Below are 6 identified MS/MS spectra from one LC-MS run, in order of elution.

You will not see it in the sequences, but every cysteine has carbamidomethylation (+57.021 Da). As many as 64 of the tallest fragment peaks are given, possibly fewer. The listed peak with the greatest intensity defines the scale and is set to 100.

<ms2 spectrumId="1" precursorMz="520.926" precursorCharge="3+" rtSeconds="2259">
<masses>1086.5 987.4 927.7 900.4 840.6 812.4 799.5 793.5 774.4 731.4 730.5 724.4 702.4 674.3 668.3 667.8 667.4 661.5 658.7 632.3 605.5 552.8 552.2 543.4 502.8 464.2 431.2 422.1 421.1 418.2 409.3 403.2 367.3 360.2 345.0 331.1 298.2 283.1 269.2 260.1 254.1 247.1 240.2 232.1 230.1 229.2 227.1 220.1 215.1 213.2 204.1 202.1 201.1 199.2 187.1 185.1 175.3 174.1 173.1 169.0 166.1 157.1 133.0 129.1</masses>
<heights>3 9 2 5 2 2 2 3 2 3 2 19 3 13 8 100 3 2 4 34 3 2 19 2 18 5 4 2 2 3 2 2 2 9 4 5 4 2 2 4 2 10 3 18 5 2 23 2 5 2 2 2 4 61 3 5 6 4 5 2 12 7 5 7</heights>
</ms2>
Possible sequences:
* LLACVSSRPGQCGR 99%
Modifications: only the fixed ones; Calculated monoisotopic mass: 1559.7661 Da; From protein: 40S ribosomal protein S8 (AB1Y20_020373, A0AB34JWR5)
Annotated peaks: 175.3 -> y1; 232.1 -> y2; 674.3 -> y6; 502.8 -> y9²⁺; 552.2 -> y10²⁺; 632.3 -> y11²⁺; 667.8 -> y12²⁺; 724.4 -> y13²⁺; 227.1 -> b2; 298.2 -> b3; 731.4 -> b7; 157.1 -> y1-H2O; 215.1 -> y2-NH3; 900.4 -> y8-NH3; 987.4 -> y9-NH3; 1086.5 -> y10-NH3; 199.2 -> a2

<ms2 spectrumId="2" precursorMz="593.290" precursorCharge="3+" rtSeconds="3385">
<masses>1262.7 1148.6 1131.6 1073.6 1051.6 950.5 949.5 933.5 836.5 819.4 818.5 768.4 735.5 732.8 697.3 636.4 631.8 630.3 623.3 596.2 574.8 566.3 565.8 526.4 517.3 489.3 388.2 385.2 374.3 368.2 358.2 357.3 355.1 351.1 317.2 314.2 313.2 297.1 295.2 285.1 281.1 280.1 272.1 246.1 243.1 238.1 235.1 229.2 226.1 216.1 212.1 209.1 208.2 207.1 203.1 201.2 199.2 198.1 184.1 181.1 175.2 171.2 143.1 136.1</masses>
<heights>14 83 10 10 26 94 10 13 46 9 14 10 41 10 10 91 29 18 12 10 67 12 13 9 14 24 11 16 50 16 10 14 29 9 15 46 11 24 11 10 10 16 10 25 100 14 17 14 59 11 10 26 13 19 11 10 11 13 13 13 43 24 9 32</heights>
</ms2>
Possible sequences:
* NQAAMNPTNTVFDAKR 99%
Modifications: none; Calculated monoisotopic mass: 1776.8577 Da
Annotated peaks: 175.2 -> y1; 374.3 -> y3; 489.3 -> y4; 636.4 -> y5; 735.5 -> y6; 836.5 -> y7; 950.5 -> y8; 1051.6 -> y9; 526.4 -> y9²⁺; 1148.6 -> y10; 574.8 -> y10²⁺; 1262.7 -> y11; 631.8 -> y11²⁺; 697.3 -> y12²⁺; 732.8 -> y13²⁺; 768.4 -> y14²⁺; 243.1 -> b2; 314.2 -> b3; 385.2 -> b4; 630.3 -> b6; 1131.6 -> y10-NH3; 226.1 -> b2-NH3; 297.1 -> b3-NH3; 357.3 -> y3-NH3 or a4; 368.2 -> b4-NH3 or y6²⁺

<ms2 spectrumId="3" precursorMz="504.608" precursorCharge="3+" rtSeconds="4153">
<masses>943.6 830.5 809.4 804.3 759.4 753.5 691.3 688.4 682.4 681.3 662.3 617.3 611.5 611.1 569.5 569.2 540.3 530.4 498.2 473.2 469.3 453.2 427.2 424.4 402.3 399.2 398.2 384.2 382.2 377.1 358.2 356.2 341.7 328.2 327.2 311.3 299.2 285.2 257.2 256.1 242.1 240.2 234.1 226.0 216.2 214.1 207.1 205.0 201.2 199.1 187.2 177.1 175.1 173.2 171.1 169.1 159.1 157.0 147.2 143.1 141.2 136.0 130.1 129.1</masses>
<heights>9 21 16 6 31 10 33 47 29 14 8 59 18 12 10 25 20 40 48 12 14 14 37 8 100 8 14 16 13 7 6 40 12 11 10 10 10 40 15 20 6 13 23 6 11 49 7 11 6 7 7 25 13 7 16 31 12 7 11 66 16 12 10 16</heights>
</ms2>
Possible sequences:
* AAAAAAAALAAASGAPASK 99%
Modifications: none; Calculated monoisotopic mass: 1510.8104 Da; From protein: Small EDRK-rich factor-like N-terminal domain-containing protein (AB1Y20_010621, A0AB34IRZ4)
Annotated peaks: 147.2 -> y1; 234.1 -> y2; 402.3 -> y4; 473.2 -> y5; 530.4 -> y6; 617.3 -> y7; 688.4 -> y8; 759.4 -> y9; 830.5 -> y10; 943.6 -> y11; 143.1 -> b2; 214.1 -> b3; 285.2 -> b4; 356.2 -> b5; 427.2 -> b6; 498.2 -> b7; 682.4 -> b9; 341.7 -> b9²⁺; 753.5 -> b10; 377.1 -> b10²⁺; 129.1 -> y1-H2O; 216.2 -> y2-H2O; 328.2 -> a5

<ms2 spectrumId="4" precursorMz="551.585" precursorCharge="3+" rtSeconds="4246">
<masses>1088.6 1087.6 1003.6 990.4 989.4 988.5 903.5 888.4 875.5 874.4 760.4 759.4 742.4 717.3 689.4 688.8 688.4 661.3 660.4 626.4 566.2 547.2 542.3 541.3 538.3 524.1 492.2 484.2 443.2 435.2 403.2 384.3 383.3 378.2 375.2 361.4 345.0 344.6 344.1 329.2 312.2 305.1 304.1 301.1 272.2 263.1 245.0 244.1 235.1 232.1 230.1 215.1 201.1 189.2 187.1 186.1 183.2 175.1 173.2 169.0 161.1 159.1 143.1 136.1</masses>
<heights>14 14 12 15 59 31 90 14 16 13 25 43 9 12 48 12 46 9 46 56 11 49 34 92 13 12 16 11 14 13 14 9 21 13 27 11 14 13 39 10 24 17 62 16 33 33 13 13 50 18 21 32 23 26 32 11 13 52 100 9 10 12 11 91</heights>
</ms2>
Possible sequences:
* MGDVYVNDAFGTAHR 99%
Modifications: none; Calculated monoisotopic mass: 1651.7413 Da; From protein: Multifunctional fusion protein (AB1Y20_019795, A0AB34JV15)
Annotated peaks: 175.1 -> y1; 312.2 -> y2; 383.3 -> y3; 484.2 -> y4; 541.3 -> y5; 688.4 -> y6; 759.4 -> y7; 874.4 -> y8; 988.5 -> y9; 1087.6 -> y10; 189.2 -> b2; 304.1 -> b3; 403.2 -> b4; 566.2 -> b5; 742.4 -> y7-NH3; 161.1 -> a2; 375.2 -> a4; 538.3 -> a5; 136.1 -> imm. Y; 542.3 -> y5 13C; 760.4 -> y7 13C

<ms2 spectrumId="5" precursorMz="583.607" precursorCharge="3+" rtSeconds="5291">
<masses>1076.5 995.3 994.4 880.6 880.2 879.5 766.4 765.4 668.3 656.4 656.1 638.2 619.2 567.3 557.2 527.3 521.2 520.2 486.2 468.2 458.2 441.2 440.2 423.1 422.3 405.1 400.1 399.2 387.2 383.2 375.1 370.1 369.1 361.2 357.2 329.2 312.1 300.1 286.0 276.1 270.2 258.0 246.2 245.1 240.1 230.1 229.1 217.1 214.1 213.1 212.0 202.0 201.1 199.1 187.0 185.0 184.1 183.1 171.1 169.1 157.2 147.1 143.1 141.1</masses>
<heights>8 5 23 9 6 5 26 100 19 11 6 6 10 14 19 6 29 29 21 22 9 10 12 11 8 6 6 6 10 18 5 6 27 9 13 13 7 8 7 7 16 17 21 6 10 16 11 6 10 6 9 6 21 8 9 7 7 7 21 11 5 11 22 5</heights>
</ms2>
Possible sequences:
* EGAEVVAVNDPFCDVK 99%
Modifications: only the fixed ones; Calculated monoisotopic mass: 1747.8087 Da
Annotated peaks: 147.1 -> y1; 246.2 -> y2; 361.2 -> y3; 521.2 -> y4; 668.3 -> y5; 765.4 -> y6; 383.2 -> y6²⁺; 994.4 -> y8; 187.0 -> b2; 258.0 -> b3; 387.2 -> b4; 486.2 -> b5; 656.4 -> b7; 1076.5 -> y9-NH3; 169.1 -> b2-H2O; 240.1 -> b3-H2O; 468.2 -> b5-H2O; 567.3 -> b6-H2O; 230.1 -> a3; 369.1 -> b4-H2O or b8-H2O²⁺; 766.4 -> y6 13C; 995.3 -> y8 13C

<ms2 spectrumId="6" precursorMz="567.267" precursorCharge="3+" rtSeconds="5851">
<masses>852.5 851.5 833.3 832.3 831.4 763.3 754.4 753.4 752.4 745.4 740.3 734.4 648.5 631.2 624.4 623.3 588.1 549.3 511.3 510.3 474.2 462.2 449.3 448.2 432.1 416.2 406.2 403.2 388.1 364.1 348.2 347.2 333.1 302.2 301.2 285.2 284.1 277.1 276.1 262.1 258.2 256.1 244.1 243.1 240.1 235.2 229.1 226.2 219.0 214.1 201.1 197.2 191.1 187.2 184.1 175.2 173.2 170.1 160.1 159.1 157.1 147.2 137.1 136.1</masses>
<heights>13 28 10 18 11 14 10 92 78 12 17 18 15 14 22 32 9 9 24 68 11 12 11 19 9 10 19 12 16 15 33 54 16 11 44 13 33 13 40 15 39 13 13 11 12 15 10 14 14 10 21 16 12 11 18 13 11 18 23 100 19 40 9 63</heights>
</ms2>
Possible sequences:
* WNFAENSVELYAEK 99%
Modifications: none; Calculated monoisotopic mass: 1698.7890 Da; From protein: 40S ribosomal protein S3 (AB1Y20_010291, A0AB34K8H5)
Annotated peaks: 147.2 -> y1; 276.1 -> y2; 347.2 -> y3; 510.3 -> y4; 623.3 -> y5; 752.4 -> y6; 851.5 -> y7; 301.2 -> b2; 448.2 -> b3; 258.2 -> y2-H2O; 284.1 -> b2-NH3; 631.2 -> b5-NH3; 831.4 -> b7-H2O; 734.4 -> y6-H2O or a6; 136.1 -> imm. Y; 159.1 -> imm. W; 511.3 -> y4 13C; 852.5 -> y7 13C

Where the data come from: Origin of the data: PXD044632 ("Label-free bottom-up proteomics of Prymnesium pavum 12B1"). Sample from Prymnesium parvum. Digested with trypsin. Precursors were fragmented using HCD; instrument: Orbitrap Fusion. Fragment masses are of low resolution, good to about 0.5 m/z.